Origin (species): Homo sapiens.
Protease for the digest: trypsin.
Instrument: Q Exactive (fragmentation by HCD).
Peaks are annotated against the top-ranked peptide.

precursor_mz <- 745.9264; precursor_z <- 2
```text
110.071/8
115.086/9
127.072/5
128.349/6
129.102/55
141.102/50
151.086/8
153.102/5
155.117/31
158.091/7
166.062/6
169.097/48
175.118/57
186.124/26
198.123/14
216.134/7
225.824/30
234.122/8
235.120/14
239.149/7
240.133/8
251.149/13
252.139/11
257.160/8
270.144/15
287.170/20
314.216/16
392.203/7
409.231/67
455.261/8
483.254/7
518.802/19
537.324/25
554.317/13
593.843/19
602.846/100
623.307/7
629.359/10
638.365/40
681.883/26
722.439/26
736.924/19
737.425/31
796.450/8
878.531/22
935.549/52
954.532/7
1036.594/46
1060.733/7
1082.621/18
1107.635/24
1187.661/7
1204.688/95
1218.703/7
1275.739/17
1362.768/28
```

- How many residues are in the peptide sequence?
  Residue count: 14.

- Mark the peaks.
  175.12 y1, 409.23 y3, 537.32 y4, 722.44 y5, 878.53 y7, 935.55 y8, 1036.59 y9, 518.80 y9++, 1107.64 y10, 554.32 y10++, 1204.69 y11, 602.85 y11++, 638.37 y12++, 681.88 y13++, 216.13 b2, 287.17 b3, 455.26 b5, 954.53 b10, 1082.62 b11, 158.09 y1-NH3, 392.20 y3-NH3, 1187.66 y11-NH3, 593.84 y11-H2O++, 629.36 y12-H2O++, 198.12 b2-H2O, 270.14 b3-NH3, 736.92 prec-H2O++, 141.10 int AP-CO, 169.10 int AP, 235.12 int PH, 240.13 int APA, 314.22 int K(cam)K, 483.25 int PATGGV, 110.07 immonium H, 737.43 prec-H2O++ iso1

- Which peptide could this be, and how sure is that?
  #1 KSAPATGGVK(cam)KPHR | 0.90

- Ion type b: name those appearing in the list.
  b2, b3, b5, b10 and b11.

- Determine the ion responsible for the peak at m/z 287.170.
  The m/z 287.170 peak is b3, meaning the first 3 residues (KSA), charge 1+.